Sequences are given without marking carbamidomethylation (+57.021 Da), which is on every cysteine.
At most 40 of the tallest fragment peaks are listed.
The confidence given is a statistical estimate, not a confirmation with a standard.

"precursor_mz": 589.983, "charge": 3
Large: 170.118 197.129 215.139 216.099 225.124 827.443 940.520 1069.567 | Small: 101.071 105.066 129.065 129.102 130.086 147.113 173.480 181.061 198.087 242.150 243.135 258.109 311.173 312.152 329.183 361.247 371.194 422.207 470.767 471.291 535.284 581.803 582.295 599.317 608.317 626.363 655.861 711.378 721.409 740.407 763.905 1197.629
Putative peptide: ELSQLQELSNHQK(hib)K (90%)
Calculated monoisotopic mass: 1766.9163 Da | Explained intensity: 73% | Order taken from the database: E1-L2, S3-Q4, H11-Q12
Annotated peaks:
101.071	imm(Q)
129.102	y1-H2O
130.086	y1-NH3
147.113	y1
198.087	int SQ-H2O
215.139	a2
216.099	int SQ
225.124	b2-H2O
242.150	int QL
243.135	b2
258.109	int QE
311.173	int LSQ-H2O
312.152	b3-H2O
329.183	int LSQ
361.247	y2
371.194	int LQE
470.767	y7++
471.291	y3-H2O
535.284	y8++
599.317	y9++
626.363	y4
655.861	y10++
711.378	y11-NH3++
740.407	y5
827.443	y6
940.520	y7
1069.567	y8
1197.629	y9

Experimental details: The origin of the sample is Mus musculus. Digestion was done with trypsin. Instrument: Q Exactive Plus (fragmentation by HCD).